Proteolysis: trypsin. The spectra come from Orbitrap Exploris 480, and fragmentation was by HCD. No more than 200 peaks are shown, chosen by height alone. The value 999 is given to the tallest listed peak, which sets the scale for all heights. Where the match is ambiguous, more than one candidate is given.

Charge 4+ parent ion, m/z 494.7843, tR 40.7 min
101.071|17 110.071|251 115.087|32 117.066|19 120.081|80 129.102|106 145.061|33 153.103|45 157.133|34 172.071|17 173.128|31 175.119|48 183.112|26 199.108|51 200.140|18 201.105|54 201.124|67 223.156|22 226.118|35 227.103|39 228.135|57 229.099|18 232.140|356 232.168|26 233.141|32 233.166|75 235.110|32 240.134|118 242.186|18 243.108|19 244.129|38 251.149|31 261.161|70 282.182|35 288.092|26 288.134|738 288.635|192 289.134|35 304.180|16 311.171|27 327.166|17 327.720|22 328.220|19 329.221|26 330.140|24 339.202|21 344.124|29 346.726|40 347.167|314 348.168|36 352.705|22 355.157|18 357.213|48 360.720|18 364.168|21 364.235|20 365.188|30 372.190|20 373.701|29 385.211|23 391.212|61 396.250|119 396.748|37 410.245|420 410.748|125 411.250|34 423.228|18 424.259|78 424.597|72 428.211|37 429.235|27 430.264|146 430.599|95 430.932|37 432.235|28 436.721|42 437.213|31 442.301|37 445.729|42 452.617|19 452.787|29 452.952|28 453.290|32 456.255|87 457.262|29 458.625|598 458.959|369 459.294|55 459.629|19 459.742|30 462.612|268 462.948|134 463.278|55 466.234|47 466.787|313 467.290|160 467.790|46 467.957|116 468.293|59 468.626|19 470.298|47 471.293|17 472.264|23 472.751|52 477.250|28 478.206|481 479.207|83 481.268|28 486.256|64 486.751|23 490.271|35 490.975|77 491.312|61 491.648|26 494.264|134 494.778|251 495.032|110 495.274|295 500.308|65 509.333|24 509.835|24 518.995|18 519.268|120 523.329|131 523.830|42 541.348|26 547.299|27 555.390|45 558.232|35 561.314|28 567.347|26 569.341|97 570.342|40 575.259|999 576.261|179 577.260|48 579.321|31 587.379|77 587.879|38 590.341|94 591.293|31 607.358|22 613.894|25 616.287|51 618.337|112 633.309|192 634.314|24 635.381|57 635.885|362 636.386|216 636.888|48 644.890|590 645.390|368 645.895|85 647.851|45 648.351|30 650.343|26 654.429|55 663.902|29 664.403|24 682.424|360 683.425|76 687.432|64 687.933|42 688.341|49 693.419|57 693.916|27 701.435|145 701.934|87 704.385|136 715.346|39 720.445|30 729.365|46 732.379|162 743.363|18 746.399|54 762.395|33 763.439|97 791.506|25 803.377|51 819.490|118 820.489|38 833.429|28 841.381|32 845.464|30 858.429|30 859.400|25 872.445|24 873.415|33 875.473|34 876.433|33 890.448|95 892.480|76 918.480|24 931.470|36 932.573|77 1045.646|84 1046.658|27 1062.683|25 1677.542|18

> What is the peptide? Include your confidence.
AIRDLLHLIKDIPMDGR
Certainty: confident, 99%

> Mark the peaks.
110.071 imm(H), 157.133 a2, 175.119 y1, 201.105 internal-PM-CO, 223.156 internal-LH-CO, 229.099 internal-PM, 232.140 y2, 242.186 internal-IK, 244.129 internal-KD, 251.149 internal-LH, 288.134 y5 2+, 288.635 y5 2+ isotope, 289.134 y5 2+ 2nd isotope, 330.140 y3-NH3, 347.167 y3, 348.168 y3 isotope, 357.213 internal-IKD, 364.235 internal-LLH, 410.245 b7 2+, 410.748 b7 2+ isotope, 411.250 b7 2+ 2nd isotope, 430.264 b11 3+, 430.599 b11 3+ isotope, 430.932 b11 3+ 2nd isotope, 432.235 y11 3+, 456.255 b4, 457.262 b4 isotope, 466.234 y8 2+, 466.787 b8 2+, 467.290 b8 2+ isotope, 467.790 b8 2+ 2nd isotope, 467.957 b12 3+, 468.293 b12 3+ isotope, 468.626 b12 3+ 2nd isotope, 470.298 internal-LIKD, 478.206 y4, 479.207 y4 isotope, 500.308 b13 3+, 523.329 b9 2+, 523.830 b9 2+ isotope, 541.348 a5, 558.232 y5-NH3, 569.341 b5, 570.342 b5 isotope, 575.259 y5, 576.261 y5 isotope, 577.260 y5 2nd isotope, 579.321 y10 2+, 587.379 b10 2+, 587.879 b10 2+ isotope, 635.885 b11-H2O 2+, 636.386 b11-H2O 2+ isotope, 636.888 b11-H2O 2+ 2nd isotope, 644.890 b11 2+, 645.390 b11 2+ isotope, 645.895 b11 2+ 2nd isotope, 647.851 y11 2+, 648.351 y11 2+ isotope, 654.429 a6, 682.424 b6, 683.425 b6 isotope, 688.341 y6, 701.435 b12 2+, 701.934 b12 2+ isotope, 704.385 y12 2+, 803.377 y7, 819.490 b7, 820.489 b7 isotope, 931.470 y8, 932.573 b8, 1045.646 b9, 1046.658 b9 isotope

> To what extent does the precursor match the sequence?
A theoretical m/z of 494.7832 puts the error at +2.2 ppm.

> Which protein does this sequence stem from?
site-specific DNA-methyltransferase (adenine-specific) (Amuc_1915, B2UNL2), residues 143 to 159.

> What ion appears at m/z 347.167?
The peak at m/z 347.167 comes from y3, that is, the last 3 residues (DGR), charge 1+.